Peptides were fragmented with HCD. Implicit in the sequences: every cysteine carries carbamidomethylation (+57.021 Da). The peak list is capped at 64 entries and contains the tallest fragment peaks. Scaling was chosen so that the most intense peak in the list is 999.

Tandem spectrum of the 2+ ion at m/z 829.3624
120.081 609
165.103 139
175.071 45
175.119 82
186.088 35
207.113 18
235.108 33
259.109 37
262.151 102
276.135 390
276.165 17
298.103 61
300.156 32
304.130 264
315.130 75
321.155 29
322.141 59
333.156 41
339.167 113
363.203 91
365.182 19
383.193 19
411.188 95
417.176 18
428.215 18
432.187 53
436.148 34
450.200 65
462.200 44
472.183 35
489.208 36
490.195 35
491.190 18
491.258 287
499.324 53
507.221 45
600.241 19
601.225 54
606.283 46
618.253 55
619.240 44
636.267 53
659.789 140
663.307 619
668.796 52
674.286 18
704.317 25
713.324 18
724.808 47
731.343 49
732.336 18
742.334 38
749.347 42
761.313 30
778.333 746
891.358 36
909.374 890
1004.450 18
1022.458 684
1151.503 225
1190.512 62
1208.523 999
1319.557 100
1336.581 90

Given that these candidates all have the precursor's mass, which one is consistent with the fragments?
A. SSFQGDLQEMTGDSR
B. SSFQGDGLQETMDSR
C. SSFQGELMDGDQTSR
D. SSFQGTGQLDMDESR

It is C, SSFQGELMDGDQTSR. Count the b and y ions that match: 12 for A, 11 for B, 20 for C and 11 for D.

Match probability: 99%
Peak identities:
| m/z | ion |
|---|---|
| 120.081 | imm F |
| 175.071 | b2 |
| 175.119 | y1 |
| 186.088 | internal QG |
| 207.113 | internal SF-CO |
| 235.108 | internal SF |
| 262.151 | y2 |
| 276.135 | internal FQ |
| 300.156 | internal GEL |
| 304.130 | b3-H2O |
| 315.130 | internal QGE |
| 322.141 | b3 |
| 333.156 | internal FQG |
| 363.203 | y3 |
| 428.215 | internal QGEL |
| 432.187 | b4-H2O |
| 450.200 | b4 |
| 462.200 | internal FQGE |
| 489.208 | b5-H2O |
| 490.195 | b5-NH3 |
| 491.258 | y4 |
| 507.221 | b5 |
| 606.283 | y5 |
| 618.253 | b6-H2O |
| 619.240 | b6-NH3 |
| 636.267 | b6 |
| 659.789 | y12-H2O^2+ |
| 663.307 | y6 |
| 668.796 | y12^2+ |
| 731.343 | b7-H2O |
| 742.334 | y13^2+ |
| 749.347 | b7 |
| 761.313 | y7-NH3 |
| 778.333 | y7 |
| 891.358 | y8-H2O |
| 909.374 | y8 |
| 1004.450 | y9-H2O |
| 1022.458 | y9 |
| 1151.503 | y10 |
| 1190.512 | y11-H2O |
| 1208.523 | y11 |
| 1319.557 | y12-NH3 |
| 1336.581 | y12 |